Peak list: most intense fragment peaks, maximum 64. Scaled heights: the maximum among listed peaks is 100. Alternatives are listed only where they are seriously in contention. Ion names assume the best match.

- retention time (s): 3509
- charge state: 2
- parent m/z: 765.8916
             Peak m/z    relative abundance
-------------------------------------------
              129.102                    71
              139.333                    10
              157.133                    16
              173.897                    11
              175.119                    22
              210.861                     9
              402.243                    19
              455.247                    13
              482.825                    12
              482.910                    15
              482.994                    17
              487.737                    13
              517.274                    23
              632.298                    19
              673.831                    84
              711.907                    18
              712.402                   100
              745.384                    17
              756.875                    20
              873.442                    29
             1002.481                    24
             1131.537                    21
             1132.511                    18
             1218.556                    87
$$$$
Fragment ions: 157.133 a2, 175.119 y1, 402.243 y3, 517.274 y4, 632.298 y5, 673.831 y11++, 745.384 y6, 873.442 y7, 1002.481 y8, 1131.537 y9, 1218.556 y10
Candidate: ALKSEEQLDDNLR (almost certain, 99%)
Error: +0.1 ppm; Share of listed intensity explained: 52%; Backbone bonds with an ion: 10 of 12; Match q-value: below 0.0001; Observed mass: 1529.769 Da

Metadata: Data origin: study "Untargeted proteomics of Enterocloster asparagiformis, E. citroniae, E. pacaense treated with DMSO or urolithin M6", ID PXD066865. Recorded for this sample: material: cell lysate; treatment: vehicle (DMSO); time: 4 h. Protease for the digest: trypsin. Source instrument: Orbitrap Fusion.